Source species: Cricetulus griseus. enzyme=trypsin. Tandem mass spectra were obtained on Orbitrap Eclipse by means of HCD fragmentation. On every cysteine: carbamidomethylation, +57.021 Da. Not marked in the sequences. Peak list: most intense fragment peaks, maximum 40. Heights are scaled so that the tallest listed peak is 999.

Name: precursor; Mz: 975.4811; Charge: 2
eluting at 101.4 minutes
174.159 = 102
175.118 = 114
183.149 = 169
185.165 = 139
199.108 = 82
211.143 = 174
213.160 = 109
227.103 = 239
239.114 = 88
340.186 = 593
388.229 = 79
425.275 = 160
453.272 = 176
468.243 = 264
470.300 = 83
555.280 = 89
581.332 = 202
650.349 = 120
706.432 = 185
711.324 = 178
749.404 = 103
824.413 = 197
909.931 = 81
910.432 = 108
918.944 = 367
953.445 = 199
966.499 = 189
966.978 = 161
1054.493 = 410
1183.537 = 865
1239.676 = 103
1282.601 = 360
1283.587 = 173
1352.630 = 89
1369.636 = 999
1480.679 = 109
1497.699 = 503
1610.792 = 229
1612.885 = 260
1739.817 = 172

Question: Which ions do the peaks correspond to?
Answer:
y1+: 175.12
y3+: 388.23
y5+: 711.32
y6+: 824.41
y7+: 953.45
y8+: 1054.49
y9+: 1183.54
y10+: 1282.60
y11+: 1369.64
y12+: 1497.70
y13+: 1610.79
y14+: 1739.82
y15++: 918.94
b2+: 211.14
b3+: 340.19
b4+: 453.27
b5+: 581.33
y11-NH3+: 1352.63
y12-NH3+: 1480.68
y15-H2O++: 909.93
y15-NH3++: 910.43
b6-H2O+: 650.35
b7-H2O+: 749.40
a2+: 183.15
a4+: 425.28
parent-NH3++: 966.98
internal PE-CO: 199.11
internal PE: 227.10
internal PELQ: 468.24

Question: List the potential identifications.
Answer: LPELQSVETELCYNVR [very strong, 99%]

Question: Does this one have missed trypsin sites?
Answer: Zero.

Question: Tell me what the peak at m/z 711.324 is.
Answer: The m/z 711.324 peak is y5+, meaning the last 5 residues (CYNVR), charge 1+.

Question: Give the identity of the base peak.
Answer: m/z 1369.636 = y11+; the last 11 residues (SVETELCYNVR), charge 1+.